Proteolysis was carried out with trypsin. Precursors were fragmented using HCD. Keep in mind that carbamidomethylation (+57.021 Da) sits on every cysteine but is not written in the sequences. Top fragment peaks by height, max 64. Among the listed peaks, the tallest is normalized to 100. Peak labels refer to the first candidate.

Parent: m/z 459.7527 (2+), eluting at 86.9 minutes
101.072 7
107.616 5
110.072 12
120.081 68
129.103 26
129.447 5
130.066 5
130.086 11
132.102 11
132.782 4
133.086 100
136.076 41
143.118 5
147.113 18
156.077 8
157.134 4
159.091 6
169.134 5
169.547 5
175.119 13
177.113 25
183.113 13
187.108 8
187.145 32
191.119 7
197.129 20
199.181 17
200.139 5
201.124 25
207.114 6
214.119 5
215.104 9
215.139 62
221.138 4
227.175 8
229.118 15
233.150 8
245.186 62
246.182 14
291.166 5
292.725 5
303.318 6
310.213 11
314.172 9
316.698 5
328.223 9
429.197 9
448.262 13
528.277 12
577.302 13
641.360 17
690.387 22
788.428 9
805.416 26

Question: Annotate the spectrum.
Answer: y1-18 (129.103); y1-17 (130.086); y1 (147.113); a2 (201.124); b2 (229.118); y2 (246.182); y4 (448.262); y5 (577.302); y6 (690.387); y7 (805.416)

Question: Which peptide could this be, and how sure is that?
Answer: LDLEAMVK (99%)